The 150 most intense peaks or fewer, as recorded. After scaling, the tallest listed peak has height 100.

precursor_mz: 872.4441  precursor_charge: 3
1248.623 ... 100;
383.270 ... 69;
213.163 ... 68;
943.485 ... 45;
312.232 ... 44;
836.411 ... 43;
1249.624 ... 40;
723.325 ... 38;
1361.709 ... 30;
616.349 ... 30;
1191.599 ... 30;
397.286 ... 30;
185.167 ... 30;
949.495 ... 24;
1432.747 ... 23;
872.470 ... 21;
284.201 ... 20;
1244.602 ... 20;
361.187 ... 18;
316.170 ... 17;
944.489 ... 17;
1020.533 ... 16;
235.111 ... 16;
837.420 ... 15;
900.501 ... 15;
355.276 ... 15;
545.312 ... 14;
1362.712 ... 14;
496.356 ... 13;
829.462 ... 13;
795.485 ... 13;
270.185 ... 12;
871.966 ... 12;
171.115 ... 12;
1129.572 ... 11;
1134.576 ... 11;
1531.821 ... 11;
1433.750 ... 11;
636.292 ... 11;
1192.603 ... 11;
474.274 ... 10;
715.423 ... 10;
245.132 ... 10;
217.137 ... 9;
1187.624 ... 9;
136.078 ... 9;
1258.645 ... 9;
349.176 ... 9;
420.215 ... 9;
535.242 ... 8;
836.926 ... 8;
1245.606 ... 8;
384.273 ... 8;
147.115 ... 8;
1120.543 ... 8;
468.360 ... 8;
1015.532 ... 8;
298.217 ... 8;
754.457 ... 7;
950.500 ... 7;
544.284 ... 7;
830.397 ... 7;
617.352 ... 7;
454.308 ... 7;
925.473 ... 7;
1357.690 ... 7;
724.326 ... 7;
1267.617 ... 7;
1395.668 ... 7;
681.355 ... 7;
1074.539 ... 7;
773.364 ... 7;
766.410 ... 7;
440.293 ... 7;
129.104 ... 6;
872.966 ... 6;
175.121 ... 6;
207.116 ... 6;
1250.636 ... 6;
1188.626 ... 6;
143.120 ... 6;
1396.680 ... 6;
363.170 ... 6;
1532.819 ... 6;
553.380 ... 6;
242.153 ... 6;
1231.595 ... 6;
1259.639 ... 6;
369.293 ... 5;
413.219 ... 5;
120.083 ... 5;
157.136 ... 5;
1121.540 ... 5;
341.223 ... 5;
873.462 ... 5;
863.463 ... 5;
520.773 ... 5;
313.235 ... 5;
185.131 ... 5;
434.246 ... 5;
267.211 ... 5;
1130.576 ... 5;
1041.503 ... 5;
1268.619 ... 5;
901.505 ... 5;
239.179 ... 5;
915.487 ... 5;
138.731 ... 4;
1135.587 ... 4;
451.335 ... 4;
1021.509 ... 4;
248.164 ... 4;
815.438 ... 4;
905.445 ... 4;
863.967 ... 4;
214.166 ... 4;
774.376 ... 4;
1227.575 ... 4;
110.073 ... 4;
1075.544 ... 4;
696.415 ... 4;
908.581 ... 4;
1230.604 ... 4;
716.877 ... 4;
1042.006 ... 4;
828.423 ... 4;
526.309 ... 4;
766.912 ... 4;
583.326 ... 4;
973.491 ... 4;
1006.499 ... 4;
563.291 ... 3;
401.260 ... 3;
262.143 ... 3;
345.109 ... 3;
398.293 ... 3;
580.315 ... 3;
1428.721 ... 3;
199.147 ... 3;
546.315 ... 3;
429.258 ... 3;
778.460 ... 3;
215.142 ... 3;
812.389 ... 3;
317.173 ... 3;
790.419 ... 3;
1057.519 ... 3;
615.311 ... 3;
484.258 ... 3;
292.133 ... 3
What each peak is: 175.12 y1, 361.19 y3, 474.27 y4, 545.31 y5, 616.35 y6, 715.42 y7, 829.46 y8, 900.50 y9, 1015.53 y10, 1129.57 y11, 1244.60 y12, 1357.69 y13, 1428.72 y14, 836.93 y16(2+), 615.31 b5, 830.40 b8, 943.49 b9, 520.77 b10(2+), 1258.65 b12, 1227.58 y12-17, 828.42 y16-17(2+), 812.39 b8-18, 925.47 b9-18, 915.49 a9, 242.15 VAA internal, 316.17 PFA internal, 345.11 DND internal, 429.26 IPFA internal, 544.28 PFAID internal, 120.08 imm(F), 317.17 PFA internal 13C, 546.32 y5 13C, 617.35 y6 13C, 901.51 y9 13C, 944.49 b9 13C, 1130.58 y11 13C, 1245.61 y12 13C, 1259.64 b12 13C
Sequences that fit:
* KDIEEGTGIPFAIDNDANVAALGER (prob. 90%)
Mods: none
Formula: C112H179N31O41
Error: +8.8 ppm
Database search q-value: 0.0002
Protein: Glucokinase (RAK27_06255, A0AAW9JSJ6)
Residues: 99-123
Organism: Carnobacterium maltaromaticum
Order not fixed by the main ion series: K1-E5, G6-G8, G23-E24
Likely also present: IVVALGGNAILSTDASDK, 2+, precursor 872.49. Ions: 147.12 y1, 213.16 b2, 262.14 y2, 312.23 b3, 349.18 y3, 383.27 b4, 420.22 y4, 496.36 b5, 535.24 y5, 553.38 b6, 636.29 y6, 723.33 y7, 795.49 b9, 836.41 y8, 949.50 y9, 1020.53 y10, 1134.58 y11, 1191.60 y12, 1248.62 y13, 1361.71 y14, 1432.75 y15, 1531.82 y16

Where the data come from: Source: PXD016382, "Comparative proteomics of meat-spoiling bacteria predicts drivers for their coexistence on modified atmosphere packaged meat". Sample details: material: bacterial cells; medium: meat simulation medium; time: exponential growth phase. Digested with trypsin. Recorded with HCD fragmentation (instrument: Q Exactive HF-X).